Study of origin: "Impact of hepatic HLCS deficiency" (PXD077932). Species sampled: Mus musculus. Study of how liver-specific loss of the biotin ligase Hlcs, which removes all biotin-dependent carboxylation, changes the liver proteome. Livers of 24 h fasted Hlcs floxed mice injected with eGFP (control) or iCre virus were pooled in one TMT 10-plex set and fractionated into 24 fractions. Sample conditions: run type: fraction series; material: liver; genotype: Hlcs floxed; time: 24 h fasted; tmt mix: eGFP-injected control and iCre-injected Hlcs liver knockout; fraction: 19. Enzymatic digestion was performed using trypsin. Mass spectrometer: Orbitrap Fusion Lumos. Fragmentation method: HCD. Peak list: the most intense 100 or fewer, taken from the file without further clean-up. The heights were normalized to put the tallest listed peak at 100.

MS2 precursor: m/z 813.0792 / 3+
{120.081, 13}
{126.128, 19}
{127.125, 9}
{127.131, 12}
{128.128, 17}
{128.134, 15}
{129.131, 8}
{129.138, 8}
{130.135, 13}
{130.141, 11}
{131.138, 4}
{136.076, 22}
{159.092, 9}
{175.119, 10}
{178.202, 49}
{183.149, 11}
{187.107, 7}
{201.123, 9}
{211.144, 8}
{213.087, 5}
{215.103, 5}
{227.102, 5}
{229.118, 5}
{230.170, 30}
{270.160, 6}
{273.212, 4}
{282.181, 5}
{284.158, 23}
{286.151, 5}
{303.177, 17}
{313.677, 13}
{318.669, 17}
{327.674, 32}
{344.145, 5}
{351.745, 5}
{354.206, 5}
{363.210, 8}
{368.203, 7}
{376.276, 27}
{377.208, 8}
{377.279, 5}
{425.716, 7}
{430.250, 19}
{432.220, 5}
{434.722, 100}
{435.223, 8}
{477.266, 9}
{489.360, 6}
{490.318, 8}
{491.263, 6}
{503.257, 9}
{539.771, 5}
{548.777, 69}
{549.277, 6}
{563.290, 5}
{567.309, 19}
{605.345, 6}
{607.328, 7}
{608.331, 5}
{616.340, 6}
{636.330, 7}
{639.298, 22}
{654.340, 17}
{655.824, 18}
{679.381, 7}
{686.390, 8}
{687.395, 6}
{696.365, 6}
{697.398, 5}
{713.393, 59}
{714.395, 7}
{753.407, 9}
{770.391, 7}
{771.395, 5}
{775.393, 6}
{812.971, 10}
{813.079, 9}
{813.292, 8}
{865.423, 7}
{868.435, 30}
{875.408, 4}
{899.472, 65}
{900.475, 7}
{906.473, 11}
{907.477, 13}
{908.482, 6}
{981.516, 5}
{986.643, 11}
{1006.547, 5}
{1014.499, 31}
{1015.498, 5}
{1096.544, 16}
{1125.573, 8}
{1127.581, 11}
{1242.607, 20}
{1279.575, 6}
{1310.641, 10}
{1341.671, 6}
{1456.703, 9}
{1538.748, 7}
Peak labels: 126.128 -> reporter ion | 127.125 -> reporter ion | 127.131 -> reporter ion | 128.128 -> reporter ion | 128.134 -> reporter ion | 129.131 -> reporter ion | 129.138 -> reporter ion | 130.135 -> reporter ion | 130.141 -> reporter ion | 131.138 -> reporter ion | 159.092 -> immonium W | 175.119 -> y1 | 183.149 -> int(PI-CO) | 187.107 -> int(SV) | 201.123 -> int(DI-CO) | 211.144 -> int(PI) | 215.103 -> int(VD) | 229.118 -> int(DI) | 230.170 -> cleaved tag | 273.212 -> a1 | 282.181 -> int(PIA) | 284.158 -> b3++ | 286.151 -> y2-NH3 | 303.177 -> y2 | 318.669 -> b4-H2O++ | 327.674 -> b4++ | 344.145 -> int(DID) | 368.203 -> b5-H2O++ | 377.208 -> b5++ | 425.716 -> b6-H2O++ | 430.250 -> b2 | 432.220 -> y3 | 434.722 -> b6++ | 435.223 -> b6++ iso1 | 491.263 -> b7++ | 503.257 -> y4 | 539.771 -> b8-H2O++ | 548.777 -> b8++ | 549.277 -> b8++ iso1 | 567.309 -> b3 | 616.340 -> y5 | 636.330 -> b4-H2O | 654.340 -> b4 | 655.824 -> b10++ | 696.365 -> y6-NH3 | 713.393 -> y6 | 714.395 -> y6 iso1 | 753.407 -> b5 | 813.079 -> p+++ | 868.435 -> b6 | 899.472 -> y7 | 900.475 -> y7 iso1 | 981.516 -> b7 | 1014.499 -> y8 | 1015.498 -> y8 iso1 | 1096.544 -> b8 | 1127.581 -> y9 | 1242.607 -> y10 | 1310.641 -> b10 | 1341.671 -> y11 | 1456.703 -> y12 | 1538.748 -> b12
Assignment: [TMT6plex]-AEHSVDIDVDIDWPIAEQR
Probability correct: 0.99
Could also be: none found
Chemical formula: C104[13C]4H166N27[15N]O36
Monoisotopic mass: 2436.2124 Da
Precursor mass error: +1.4 ppm
Intensity explained: 72%
Bonds covered: 17 of 18
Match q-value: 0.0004
Protein match: N-acylneuraminate cytidylyltransferase (Cmas, Q99KK2)
Position in protein: 240-258
Protein's organism: Mus musculus
Precursor neutral mass: 2436.216 Da
Residues the ladder does not order: A1-E2